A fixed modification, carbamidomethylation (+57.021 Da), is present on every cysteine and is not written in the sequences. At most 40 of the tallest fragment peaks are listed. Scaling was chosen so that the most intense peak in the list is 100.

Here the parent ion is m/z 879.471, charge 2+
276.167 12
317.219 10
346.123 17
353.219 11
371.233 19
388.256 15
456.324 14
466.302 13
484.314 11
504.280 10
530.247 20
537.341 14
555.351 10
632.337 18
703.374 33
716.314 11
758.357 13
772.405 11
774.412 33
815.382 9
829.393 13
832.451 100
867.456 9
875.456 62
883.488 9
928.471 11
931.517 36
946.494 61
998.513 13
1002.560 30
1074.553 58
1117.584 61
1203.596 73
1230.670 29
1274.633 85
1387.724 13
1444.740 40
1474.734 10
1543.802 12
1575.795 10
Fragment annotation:
ion	m/z
y2	276.167
b4-H2O	353.219
b4	371.233
b5-H2O	466.302
b5	484.314
y4	504.280
b6-H2O	537.341
b6	555.351
y5	632.337
y6	703.374
y15^2+	772.405
y7	774.412
y8	875.456
b9	883.488
y9	946.494
y10	1074.553
y11	1203.596
y12	1274.633
y13	1387.724
y14	1444.740
y15	1543.802
Rank 1: TLVGLAEQATAAQEVTR
Conf.: 99%
PTMs: none
Chemical formula: C74H128N22O27
Matched intensity: 59%
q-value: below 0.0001
From protein: Methyl-accepting chemotaxis protein (MXAN_6962, Q1CWZ6)
Location: 616-632
Organism: Myxococcus xanthus
Probable second peptide in the scan: AITDELDAVGNTTAAIGK, charge 2, m/z 880.46; its peaks: y3 317.219, y4 388.256, b5 530.247, b7 758.357, b8 829.393, y9 832.451, y10 931.517, y11 1002.560, y12 1117.584, y13 1230.670, y15 1474.734, y16 1575.795

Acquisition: Species of origin: Myxococcus xanthus DK 1622. Sample details: strain: DK1622 background; material: cells. Digestion enzyme: trypsin. Tandem mass spectra were obtained on Orbitrap Exploris 480 by means of HCD fragmentation.